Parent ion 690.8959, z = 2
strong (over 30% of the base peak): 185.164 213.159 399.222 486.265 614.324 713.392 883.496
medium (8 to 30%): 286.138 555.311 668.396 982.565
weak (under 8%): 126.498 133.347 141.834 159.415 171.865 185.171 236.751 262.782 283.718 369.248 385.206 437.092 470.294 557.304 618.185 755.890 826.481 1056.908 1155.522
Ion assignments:
883.496	y_10
713.392	y_8
486.265	y_5
614.324	y_7
185.164	a_2
399.222	b_4
213.159	b_2
286.138	internal VAD
982.565	y_11
555.311	b_6
668.396	b_7
369.248	internal VGIV
826.481	y_9
557.304	y_6
385.206	internal VADV
Matches:
  LVADVGIVGAPNAGK - confident, 99%
PTMs: none
Elemental formula: C61H105N17O19
Calculated mass: 1379.7773 Da
Share of listed intensity explained: 88%
Stretches of unproven order: L1-V2, A3-D4, P11-K15

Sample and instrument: The sample comes from Arabidopsis thaliana. Conditions of this sample: strain: Col-0; extract: anti-YFP co-immunoprecipitate. The digestion used trypsin. Source instrument: Q Exactive. The software merged each recognised isotope cluster into one peak at charge 1.